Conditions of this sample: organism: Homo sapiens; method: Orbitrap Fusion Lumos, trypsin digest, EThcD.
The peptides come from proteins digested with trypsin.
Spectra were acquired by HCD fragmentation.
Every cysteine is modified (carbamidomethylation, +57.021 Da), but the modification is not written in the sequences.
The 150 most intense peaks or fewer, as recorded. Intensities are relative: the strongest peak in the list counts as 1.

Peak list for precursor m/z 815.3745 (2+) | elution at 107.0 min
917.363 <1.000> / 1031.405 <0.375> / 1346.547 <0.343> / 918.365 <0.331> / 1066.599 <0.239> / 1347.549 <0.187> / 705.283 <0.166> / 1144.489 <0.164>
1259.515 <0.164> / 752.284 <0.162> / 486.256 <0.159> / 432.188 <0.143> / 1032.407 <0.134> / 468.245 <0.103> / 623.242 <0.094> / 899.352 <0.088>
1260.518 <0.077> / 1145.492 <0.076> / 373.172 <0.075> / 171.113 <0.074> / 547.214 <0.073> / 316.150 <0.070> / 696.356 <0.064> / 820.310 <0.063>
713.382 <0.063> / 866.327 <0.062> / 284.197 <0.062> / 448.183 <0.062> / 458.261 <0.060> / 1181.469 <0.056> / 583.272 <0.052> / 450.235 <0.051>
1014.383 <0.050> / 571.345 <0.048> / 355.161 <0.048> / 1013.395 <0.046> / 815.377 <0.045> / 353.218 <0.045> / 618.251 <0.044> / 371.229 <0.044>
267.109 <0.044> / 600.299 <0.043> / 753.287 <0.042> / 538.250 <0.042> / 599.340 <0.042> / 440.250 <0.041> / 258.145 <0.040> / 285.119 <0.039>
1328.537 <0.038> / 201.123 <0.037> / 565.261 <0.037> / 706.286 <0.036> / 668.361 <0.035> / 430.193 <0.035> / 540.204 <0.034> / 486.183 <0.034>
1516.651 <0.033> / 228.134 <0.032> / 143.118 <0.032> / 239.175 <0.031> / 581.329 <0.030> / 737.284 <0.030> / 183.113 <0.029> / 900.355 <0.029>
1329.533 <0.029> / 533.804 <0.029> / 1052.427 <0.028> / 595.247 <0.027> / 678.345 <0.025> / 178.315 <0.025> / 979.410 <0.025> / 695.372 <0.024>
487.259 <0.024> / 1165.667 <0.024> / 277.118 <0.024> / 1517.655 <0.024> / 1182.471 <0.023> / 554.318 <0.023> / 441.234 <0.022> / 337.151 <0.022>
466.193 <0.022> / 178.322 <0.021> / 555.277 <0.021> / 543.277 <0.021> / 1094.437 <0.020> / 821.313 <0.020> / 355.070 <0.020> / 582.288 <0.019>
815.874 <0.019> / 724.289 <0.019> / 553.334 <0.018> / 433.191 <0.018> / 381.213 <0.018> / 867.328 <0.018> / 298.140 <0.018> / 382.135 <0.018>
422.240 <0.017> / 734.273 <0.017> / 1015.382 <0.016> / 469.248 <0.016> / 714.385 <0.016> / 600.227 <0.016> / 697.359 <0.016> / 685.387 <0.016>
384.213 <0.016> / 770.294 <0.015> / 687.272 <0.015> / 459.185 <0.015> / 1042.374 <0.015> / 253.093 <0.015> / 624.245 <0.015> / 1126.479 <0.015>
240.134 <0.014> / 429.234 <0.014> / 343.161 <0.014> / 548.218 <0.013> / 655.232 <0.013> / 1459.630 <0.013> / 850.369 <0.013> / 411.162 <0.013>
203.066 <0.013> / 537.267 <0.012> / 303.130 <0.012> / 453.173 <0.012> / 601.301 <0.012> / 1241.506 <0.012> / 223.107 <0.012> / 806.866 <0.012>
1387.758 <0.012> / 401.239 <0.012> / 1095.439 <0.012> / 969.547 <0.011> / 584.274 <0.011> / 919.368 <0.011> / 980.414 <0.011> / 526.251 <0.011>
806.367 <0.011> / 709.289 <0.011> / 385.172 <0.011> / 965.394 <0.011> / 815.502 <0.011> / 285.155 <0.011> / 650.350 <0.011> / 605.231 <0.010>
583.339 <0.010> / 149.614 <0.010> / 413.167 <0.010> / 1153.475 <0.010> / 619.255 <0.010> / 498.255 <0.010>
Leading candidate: LGISDLNPDSADHEF
Confidence in the match: 99%
Other candidates: none
Formula: C70H104N18O27
Matched intensity: 74%
Bond coverage: 12 of 14
Observed mass: 1628.734 Da
Residues whose order the peaks leave open: H13-F15
Explained peaks:
917.36  y8+
1031.41  y9+
1346.55  y12+
918.37  y8+ 13C
1347.55  y12+ 13C
705.28  y6+
1144.49  y10+
1259.52  y11+
486.26  b5+
432.19  y3+
1032.41  y9+ 13C
468.25  b5-H2O+
623.24  int. PDSADH
899.35  y8-H2O+
1260.52  y11+ 13C
1145.49  y10+ 13C
373.17  int. GISD
171.11  b2+
547.21  y4+
316.15  int. ISD
696.36  b7-NH3+
820.31  y7+
713.38  b7+
284.20  b3+
458.26  a5+
1014.38  y9-NH3+
571.35  a6+
1013.40  y9-H2O+
815.38  precursor++
353.22  b4-H2O+
618.25  y5+
371.23  b4+
267.11  int. HE
599.34  b6+
258.15  int. GIS
1328.54  y12-H2O+
201.12  int. IS
706.29  y6+ 13C
430.19  int. SDLN
486.18  int. PDSAD
1516.65  y14+
228.13  int. LN
143.12  a2+
581.33  b6-H2O+
183.11  int. IS-H2O
900.36  y8-H2O+ 13C
1329.53  y12-H2O+ 13C
695.37  b7-H2O+
487.26  b5+ 13C
277.12  y2-H2O+
1517.66  y14+ 13C
821.31  y7+ 13C
815.87  precursor++ 13C
433.19  y3+ 13C
298.14  int. ISD-H2O
382.14  int. DHE
1015.38  y9-NH3+ 13C
469.25  b5-H2O+ 13C
714.39  b7+ 13C
697.36  b7-NH3+ 13C
685.39  a7+
687.27  y6-H2O+
459.19  y8++
253.09  int. DH
624.25  int. PDSADH 13C
1126.48  y10-H2O+
240.13  int. GIS-H2O
429.23  int. ISDL
343.16  int. DLN
548.22  y4+ 13C
1459.63  y13+
411.16  int. SADH
203.07  int. SD
453.17  int. ADHE
1241.51  y11-H2O+
806.87  precursor-H2O++ 13C
919.37  y8+ 13C2
806.37  precursor-H2O++
619.26  y5+ 13C